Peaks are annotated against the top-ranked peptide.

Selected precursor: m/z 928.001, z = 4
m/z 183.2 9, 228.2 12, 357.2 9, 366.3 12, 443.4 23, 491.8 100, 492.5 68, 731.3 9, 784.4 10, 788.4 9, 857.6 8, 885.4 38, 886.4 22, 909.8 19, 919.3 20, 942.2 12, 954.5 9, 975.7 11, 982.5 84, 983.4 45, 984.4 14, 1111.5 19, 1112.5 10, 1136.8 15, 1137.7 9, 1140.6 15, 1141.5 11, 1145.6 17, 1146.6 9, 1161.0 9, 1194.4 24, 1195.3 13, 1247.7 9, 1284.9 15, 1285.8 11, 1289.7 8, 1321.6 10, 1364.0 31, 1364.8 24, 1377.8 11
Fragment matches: y6 731.3, y6 2+ 366.3, y7 +G 788.4, y8 +P 885.4, y8 2+ 443.4, y9 +P 982.5, y9 2+ 491.8, y10 +E 1111.5, y12 +PI 1321.6, y24 2+ 1284.9, y26 2+ +GE 1377.8, y28 3+ +GI 975.7, y33 3+ 1161.0, b2 +VK 228.2, b7 784.4, b9 +GI 954.5, b11 +GE 1140.6, b22 2+ 1136.8, b23 2+ +D 1194.4, b26 2+ +PIE 1364.0, b26 3+ 909.8, b27 3+ +P 942.2, y8 isotope 886.4, y9 isotope 983.4, y10 isotope 1112.5, b11 isotope 1141.5
Interpretation: VKAENEIGIGEPSLPSRPVVAKDPIEPPGPPTNFR as its M+1 isotope [weak]

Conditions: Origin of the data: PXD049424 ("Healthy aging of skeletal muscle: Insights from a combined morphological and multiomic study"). The sample derives from Homo sapiens. Sample details: material: skeletal muscle biopsy; clinical group: healthy (no neuromuscular disorder); extract: whole tissue protein lysate, tryptic digest. The peptides result from digestion with trypsin. The peptide ions were fragmented by HCD; the mass spectrometer was Orbitrap Fusion Lumos. Fragment tolerance: 0.5 m/z.